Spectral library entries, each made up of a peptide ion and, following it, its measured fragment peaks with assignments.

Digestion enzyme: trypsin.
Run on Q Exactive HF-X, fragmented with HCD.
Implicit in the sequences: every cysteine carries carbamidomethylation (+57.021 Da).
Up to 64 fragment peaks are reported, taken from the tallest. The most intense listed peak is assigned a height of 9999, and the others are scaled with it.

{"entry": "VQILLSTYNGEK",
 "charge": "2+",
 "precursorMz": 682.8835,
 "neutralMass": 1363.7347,
 "data": {"113.835": 404, "117.104": 1437, "120.083": 589, "129.104": [1137, "y1-H2O"], "130.067": 2069, "132.083": 1005, "136.078": [1455, "Y immonium"], "143.120": 453, "147.115": [1109, "y1"], "159.094": 6435, "170.063": 1402, "173.130": 397, "184.114": 405, "199.184": 465, "201.126": 768, "211.111": [1440, "b2-NH3"], "226.158": 925, "227.085": 2037, "227.179": 607, "228.138": [8573, "b2"], "244.111": 9374, "244.169": 7294, "258.149": [389, "y2-H2O"], "265.122": 526, "298.159": 951, "300.953": 632, "309.185": 879, "313.227": [431, "a3"], "326.153": 542, "341.223": [3169, "b3"], "343.181": 1832, "357.254": 1455, "409.192": 435, "426.221": 519, "427.203": 628, "444.232": 543, "447.226": [783, "y4"], "454.309": [674, "b4"], "494.765": 366, "510.243": 524, "520.323": 474, "567.290": 428, "607.354": 1088, "610.289": [516, "y5"], "657.341": 424, "666.340": 433, "674.354": 752, "675.351": 824, "711.344": [792, "y6"], "735.416": 1030, "745.358": 417, "763.373": 478, "781.381": 471, "798.374": [2920, "y7"], "822.447": 2925, "832.363": 499, "911.459": [2697, "y8"], "923.496": 3335, "1006.534": [401, "y9-H2O"], "1024.545": [9999, "y9"], "1074.627": 444, "1123.609": 1551, "1137.630": [3095, "y10"], "1180.635": 3300}}
ID confidence: almost certain

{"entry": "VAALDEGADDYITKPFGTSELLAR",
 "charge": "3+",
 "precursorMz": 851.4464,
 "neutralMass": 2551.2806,
 "data": {"115.088": [1206, "internal-AA-CO"], "120.083": [1395, "F immonium"], "129.104": 3256, "133.088": 1012, "136.078": [2392, "Y immonium"], "143.084": [1313, "internal-AA"], "143.120": [3668, "a2"], "157.136": [2368, "internal-AL-CO"], "159.094": 3488, "171.115": [8068, "b2"], "175.121": [1155, "y1"], "185.131": [1468, "internal-AL"], "197.131": 1030, "226.122": 1251, "229.121": [743, "internal-LD"], "230.153": [1622, "internal-TK"], "242.153": [9041, "b3"], "244.133": 1612, "272.182": 738, "274.125": 2053, "300.164": 1265, "327.244": [1518, "a4"], "338.186": 1481, "343.180": 2887, "355.239": [780, "b4"], "373.193": 764, "383.197": 1598, "456.266": 933, "545.809": [1054, "y10++"], "674.358": 1529, "721.360": 1342, "798.459": [1184, "y14++"], "798.949": 826, "846.476": [1079, "y8"], "855.967": [1116, "y15++"], "891.434": 1360, "913.485": [1508, "y16++"], "916.514": 937, "930.472": 1236, "933.518": 858, "934.517": 1495, "949.001": [1294, "y17++"], "977.515": [4601, "y18++"], "1031.526": 1446, "1033.027": [1402, "y19-H2O++"], "1042.033": [2900, "y19++"], "1081.540": 3302, "1084.488": 2952, "1090.603": [9999, "y10"], "1099.551": [6746, "y20++"], "1102.569": 2029, "1142.600": 761, "1143.612": 873, "1156.095": [2567, "y21++"], "1191.621": [2710, "y22++"], "1192.592": 897, "1199.633": 951, "1200.639": 1476, "1201.662": [1198, "y11-NH3"], "1218.707": [1135, "y11"], "1227.624": 805, "1247.556": 2914, "1319.750": [2239, "y12"], "1428.666": 792}}
ID confidence: almost certain

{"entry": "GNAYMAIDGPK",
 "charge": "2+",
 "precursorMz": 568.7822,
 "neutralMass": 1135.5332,
 "data": {"101.073": 438, "102.057": 507, "104.055": [599, "M immonium"], "110.073": 577, "120.083": 410, "127.052": 1219, "129.104": [1555, "y1-H2O"], "130.088": [720, "y1-NH3"], "136.078": [9999, "Y immonium"], "143.120": 2905, "147.115": [1363, "y1"], "155.047": [1260, "b2-NH3"], "171.115": 1612, "172.074": [5331, "b2"], "175.122": 1061, "186.126": 358, "197.132": 765, "198.090": 1074, "200.142": 855, "201.126": 366, "207.116": [4960, "internal-AY-CO"], "215.142": 2783, "226.085": [626, "b3-NH3"], "228.138": 406, "233.096": 523, "235.111": [1070, "internal-AY"], "243.112": [2849, "b3"], "243.138": 1326, "244.168": [748, "y2"], "278.117": 1919, "290.150": 1621, "299.144": 470, "301.191": [3950, "y3"], "333.198": 499, "361.155": 2680, "389.151": [437, "b4-NH3"], "391.204": 441, "416.220": [1276, "y4"], "420.235": 427, "501.226": 550, "509.768": 363, "529.307": [1084, "y5"], "535.263": 443, "557.773": 479, "600.344": [3156, "y6"], "610.798": 664, "614.796": 662, "646.319": 1089, "661.342": 902, "672.322": 557, "689.369": 504, "696.328": 651, "706.354": 596, "710.840": 420, "731.386": [5102, "y7"], "774.422": 512, "790.414": 743, "801.371": 540, "894.448": [3181, "y8"], "905.444": 1025, "930.413": 923, "965.488": [1377, "y9"], "1001.449": 1348, "1114.536": 499}}
ID confidence: almost certain